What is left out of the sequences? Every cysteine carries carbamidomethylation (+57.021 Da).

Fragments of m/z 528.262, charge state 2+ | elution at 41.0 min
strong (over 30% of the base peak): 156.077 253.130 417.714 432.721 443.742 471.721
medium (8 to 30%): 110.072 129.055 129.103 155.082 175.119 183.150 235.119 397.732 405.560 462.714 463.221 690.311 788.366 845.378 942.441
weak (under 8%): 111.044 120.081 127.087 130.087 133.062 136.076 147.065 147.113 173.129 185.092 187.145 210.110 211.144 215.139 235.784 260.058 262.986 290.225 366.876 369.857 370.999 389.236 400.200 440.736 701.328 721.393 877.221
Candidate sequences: {"IPGSTEAFPH": "99%"}
PTMs: none | Formula: C48H70N12O15 | Monoisotopic mass: 1054.5084 Da | Share of listed intensity explained: 50% | Cleavages seen: 7 of 9 | Neutral mass: 1054.509 Da | Order taken from the database: T5-A7
Peak assignments:
| m/z | ion |
|---|---|
| 110.072 | H immonium |
| 120.081 | F immonium |
| 127.087 | internal PG-CO |
| 155.082 | internal PG |
| 156.077 | y1 |
| 183.150 | a2 |
| 211.144 | b2 |
| 235.119 | y2-H2O |
| 253.130 | y2 |
| 400.200 | y3 |
| 462.714 | y9-H2O^2 |
| 471.721 | y9^2 |
| 701.328 | y6 |
| 788.366 | y7 |
| 845.378 | y8 |
| 942.441 | y9 |

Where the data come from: The sample material stems from Homo sapiens. Fragmentation mode: HCD.